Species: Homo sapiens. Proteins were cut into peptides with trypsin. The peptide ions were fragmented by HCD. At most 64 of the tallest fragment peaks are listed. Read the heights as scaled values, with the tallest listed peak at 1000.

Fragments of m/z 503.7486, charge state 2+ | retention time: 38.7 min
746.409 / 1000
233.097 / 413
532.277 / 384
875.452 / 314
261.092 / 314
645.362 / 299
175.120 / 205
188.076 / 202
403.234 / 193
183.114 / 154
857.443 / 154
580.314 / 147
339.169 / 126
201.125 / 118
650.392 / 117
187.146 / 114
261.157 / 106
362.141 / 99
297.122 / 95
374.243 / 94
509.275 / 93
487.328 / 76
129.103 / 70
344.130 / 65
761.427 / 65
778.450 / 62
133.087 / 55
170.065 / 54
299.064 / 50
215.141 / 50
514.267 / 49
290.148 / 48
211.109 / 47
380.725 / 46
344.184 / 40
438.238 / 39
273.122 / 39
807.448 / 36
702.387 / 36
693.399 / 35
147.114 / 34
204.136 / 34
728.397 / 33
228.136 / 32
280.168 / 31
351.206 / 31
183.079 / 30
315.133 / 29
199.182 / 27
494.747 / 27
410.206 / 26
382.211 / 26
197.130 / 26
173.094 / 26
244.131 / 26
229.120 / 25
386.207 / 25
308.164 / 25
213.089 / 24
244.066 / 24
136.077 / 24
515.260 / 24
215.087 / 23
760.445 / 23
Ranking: {"METLEIDR": "99%"}
Elemental formula: C41H71N11O16S | Monoisotopic mass: 1005.4801 Da | Error: +2.5 ppm | Protein match: Tektin-2 (TEKT2, Q9UIF3) | Residues: 180-187 | Neutral mass: 1005.483 Da | Residues whose order the peaks leave open: none
Fragment ions: 175.120 -> y1; 187.146 -> int. TL-CO; 197.130 -> int. TL-H2O; 201.125 -> int. ID-CO; 215.141 -> int. TL; 229.120 -> int. ID; 233.097 -> a2; 261.092 -> b2; 273.122 -> y2-NH3; 290.148 -> y2; 344.130 -> b3-H2O; 344.184 -> int. ETL; 362.141 -> b3; 386.207 -> y3-NH3; 403.234 -> y3; 494.747 -> p-H2O++; 514.267 -> y4-H2O; 532.277 -> y4; 645.362 -> y5; 728.397 -> y6-H2O; 746.409 -> y6; 857.443 -> y7-H2O; 875.452 -> y7